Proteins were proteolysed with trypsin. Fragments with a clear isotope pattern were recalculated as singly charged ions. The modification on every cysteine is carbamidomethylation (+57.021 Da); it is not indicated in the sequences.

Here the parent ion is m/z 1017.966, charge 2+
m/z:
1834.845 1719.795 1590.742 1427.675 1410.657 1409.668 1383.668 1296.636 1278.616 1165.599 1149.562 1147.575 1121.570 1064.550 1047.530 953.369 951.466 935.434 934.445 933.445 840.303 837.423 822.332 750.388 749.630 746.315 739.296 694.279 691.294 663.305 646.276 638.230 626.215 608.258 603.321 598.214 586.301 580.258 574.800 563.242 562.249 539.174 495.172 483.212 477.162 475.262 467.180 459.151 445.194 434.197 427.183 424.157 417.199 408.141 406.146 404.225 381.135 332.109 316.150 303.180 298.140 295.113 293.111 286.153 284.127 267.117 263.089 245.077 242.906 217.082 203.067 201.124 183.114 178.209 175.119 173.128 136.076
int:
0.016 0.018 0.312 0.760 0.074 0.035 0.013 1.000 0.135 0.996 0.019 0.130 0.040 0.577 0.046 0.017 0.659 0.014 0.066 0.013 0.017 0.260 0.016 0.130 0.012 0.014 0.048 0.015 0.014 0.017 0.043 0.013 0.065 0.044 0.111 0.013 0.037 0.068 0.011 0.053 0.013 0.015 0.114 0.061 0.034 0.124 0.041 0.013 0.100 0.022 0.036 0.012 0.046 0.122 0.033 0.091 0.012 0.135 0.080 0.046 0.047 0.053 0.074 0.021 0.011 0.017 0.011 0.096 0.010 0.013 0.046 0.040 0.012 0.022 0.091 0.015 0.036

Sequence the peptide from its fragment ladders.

Neutral precursor mass: 2033.917 Da, from m/z 1017.966 at charge 2+.

For the y series, read from the C-terminus and start from water plus a proton (19.018):
y1 175.119: +156.101 = R
y2 303.180: +128.061 = Q
y3 404.225: +101.045 = T
y4 475.262: +71.037 = A
y5 603.321: +128.059 = Q
y6 750.388: +147.067 = F
y7 837.423: +87.035 = S
y8 951.466: +114.043 = N
y9 1064.550: +113.084 = L/I
y10 1165.599: +101.049 = T
y11 1296.636: +131.037 = M
y12 1427.675: +131.039 = M
y13 1590.742: +163.067 = Y
y14 1719.795: +129.053 = E
Step from the final y ion to the whole peptide (MH+): 315.13 = maybe E + W; order not shown

Series: b; read from: N-terminus; start: a proton (1.007):
b2 201.124: +200.117 = maybe L/I + S, or T + V; order not shown
b3 316.150: +115.026 = D
b4 445.194: +129.044 = E
b5 608.258: +163.064 = Y
b6 739.296: +131.038 = M

These singly charged ions give only part of the sequence: [gap 200.117]DEYMMTLNSFQATQR. Any L could be I.

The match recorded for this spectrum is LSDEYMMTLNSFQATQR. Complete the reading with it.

- LS: calculated 200.116, observed 200.117
Calculated mass 2033.919 Da; observed 2033.917 Da.

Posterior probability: 0.99
What each peak is: 1296.636 y11, 1165.599 y10, 1427.675 y12, 951.466 y8, 1064.550 y9, 1590.742 y13, 837.423 y7, 332.109 int(SDE), 1278.616 y11-18, 750.388 y6, 1147.575 y10-18, 475.262 y4, 408.141 int(DEY), 495.172 int(SDEY), 603.321 y5, 445.194 b4, 245.077 int(DE), 175.119 y1, 404.225 y3, 316.150 b3, 1410.657 y12-17, 293.111 int(EY), 580.258 a5, 934.445 y8-17, 295.113 int(YM), 739.296 b6, 298.140 b3-18, 203.067 int(SD), 303.180 y2, 1047.530 y9-17, 417.199 a4, 608.258 b5, 201.124 b2, 586.301 y5-17, 427.183 b4-18, 136.076 immonium Y, 1409.668 y12-18, 406.146 int(EYM-18), 286.153 y2-17, 1719.795 y14, 267.117 int(YM-28), 953.369 b8-18, 173.128 a2, 933.445 y8-18, 217.082 int(DE-28), 424.157 int(EYM), 183.114 b2-18, 263.089 int(MM)